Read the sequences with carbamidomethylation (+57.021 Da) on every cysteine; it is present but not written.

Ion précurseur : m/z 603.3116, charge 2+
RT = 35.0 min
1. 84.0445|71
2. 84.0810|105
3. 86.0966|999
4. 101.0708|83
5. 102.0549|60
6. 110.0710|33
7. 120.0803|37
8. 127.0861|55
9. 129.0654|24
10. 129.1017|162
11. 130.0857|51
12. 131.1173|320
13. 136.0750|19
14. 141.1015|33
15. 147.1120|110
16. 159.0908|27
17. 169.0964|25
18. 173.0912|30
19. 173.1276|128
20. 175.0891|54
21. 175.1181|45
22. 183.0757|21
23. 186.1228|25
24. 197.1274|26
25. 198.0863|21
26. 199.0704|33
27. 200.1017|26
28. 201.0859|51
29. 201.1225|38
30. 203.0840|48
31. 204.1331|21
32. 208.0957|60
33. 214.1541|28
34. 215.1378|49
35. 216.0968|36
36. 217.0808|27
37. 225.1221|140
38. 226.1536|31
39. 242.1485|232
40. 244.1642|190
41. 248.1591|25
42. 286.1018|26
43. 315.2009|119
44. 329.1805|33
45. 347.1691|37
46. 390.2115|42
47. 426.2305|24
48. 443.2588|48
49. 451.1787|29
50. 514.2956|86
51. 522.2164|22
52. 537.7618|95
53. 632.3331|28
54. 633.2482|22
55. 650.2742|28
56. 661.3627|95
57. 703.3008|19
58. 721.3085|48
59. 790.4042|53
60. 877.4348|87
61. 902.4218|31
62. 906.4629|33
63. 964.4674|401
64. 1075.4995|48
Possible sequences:
- IQSSEFAQAPK | high, 99%
Modifications: none; Mass error: -0.1 ppm; Matched intensity: 72%; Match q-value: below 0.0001; Measured neutral mass: 1204.609 Da
Ions assigned: imm E-18 at 84.04; imm K-17 at 84.08; imm L/I at 86.10; imm Q at 101.07; imm E at 102.05; imm F at 120.08; y1-18 at 129.10; y1-17 at 130.09; int. AP-28 at 141.10; y1 at 147.11; int. AP at 169.10; int. QS-18 at 198.09; int. SE-18 at 199.07; int. AQ at 200.10; a2 at 214.15; int. QS at 216.10; int. SE at 217.08; b2-17 at 225.12; y2-18 at 226.15; b2 at 242.15; y2 at 244.16; y3 at 315.20; b3 at 329.18; int. FAQ at 347.17; y4-17 at 426.23; y4 at 443.26; int. SSEF at 451.18; y5 at 514.30; y10-18^2 at 537.76; y6 at 661.36; y7 at 790.40; y8 at 877.43; y9 at 964.47; y10-17 at 1075.50

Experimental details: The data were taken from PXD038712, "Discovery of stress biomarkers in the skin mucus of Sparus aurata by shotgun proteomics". The sample was taken from Sparus aurata. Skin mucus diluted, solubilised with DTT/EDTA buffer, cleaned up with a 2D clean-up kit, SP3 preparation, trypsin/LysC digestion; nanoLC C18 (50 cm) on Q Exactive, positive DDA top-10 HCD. Sample conditions: material: skin mucus; treatment: hypoxia. The digest was prepared with trypsin. Data acquired on Q Exactive.